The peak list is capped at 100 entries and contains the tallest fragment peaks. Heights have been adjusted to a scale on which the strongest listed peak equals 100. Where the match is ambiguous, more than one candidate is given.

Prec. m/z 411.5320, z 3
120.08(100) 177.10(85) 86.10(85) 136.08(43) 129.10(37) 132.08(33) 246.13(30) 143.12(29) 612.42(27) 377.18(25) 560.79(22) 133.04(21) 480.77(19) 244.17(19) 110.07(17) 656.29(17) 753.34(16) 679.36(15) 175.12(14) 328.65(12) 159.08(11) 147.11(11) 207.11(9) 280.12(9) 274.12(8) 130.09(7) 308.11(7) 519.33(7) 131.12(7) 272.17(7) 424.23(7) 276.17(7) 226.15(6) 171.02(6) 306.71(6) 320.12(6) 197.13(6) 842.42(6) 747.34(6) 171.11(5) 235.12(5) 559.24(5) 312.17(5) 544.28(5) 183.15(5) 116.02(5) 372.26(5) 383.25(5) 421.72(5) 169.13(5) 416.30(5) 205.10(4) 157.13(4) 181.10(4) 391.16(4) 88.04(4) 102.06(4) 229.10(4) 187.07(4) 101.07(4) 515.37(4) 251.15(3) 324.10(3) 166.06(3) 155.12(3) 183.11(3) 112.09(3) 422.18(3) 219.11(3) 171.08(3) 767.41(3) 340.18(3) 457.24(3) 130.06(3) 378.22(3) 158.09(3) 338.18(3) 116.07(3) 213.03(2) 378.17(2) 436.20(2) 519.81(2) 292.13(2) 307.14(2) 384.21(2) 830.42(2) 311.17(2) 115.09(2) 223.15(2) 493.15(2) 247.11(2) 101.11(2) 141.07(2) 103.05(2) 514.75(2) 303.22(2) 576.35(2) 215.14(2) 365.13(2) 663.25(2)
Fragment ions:
88.04 immonium D
101.11 immonium K
120.08 immonium F
129.10 y_1-H2O
130.09 y_1-NH3
133.04 immonium C(cam)
136.08 immonium Y
147.11 y_1
177.10 a_1
205.10 b_1
226.15 y_2-H2O
244.17 y_2
292.13 a_2
320.12 b_2
340.18 y_5^2+
372.26 y_3
391.16 b_3
421.72 y_6^2+
436.20 int(C[Carbamidomethyl]FK)
457.24 y_7^2+
514.75 y_8^2+
519.33 y_4
679.36 y_5
842.42 y_6
Interpretation: [Carbamidomethyl]-FDAYC[Carbamidomethyl]FKPK
Estimated probability: 0.70
Precursor neutral mass: 1231.574 Da

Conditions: The sample material stems from Homo sapiens. Label-free LC-MS/MS profiling of the normal human proteome across histologically normal tissues and organs collected at autopsy, combined with biological fluid data from healthy individuals. Tissues were pooled by tissue type and processed in duplicate; the runs here cover two brain regions. Sample details: material: frontal cortex; clinical group: normal. Proteolysis was carried out with trypsin. The instrument was Q Exactive HF, and the fragmentation method was HCD.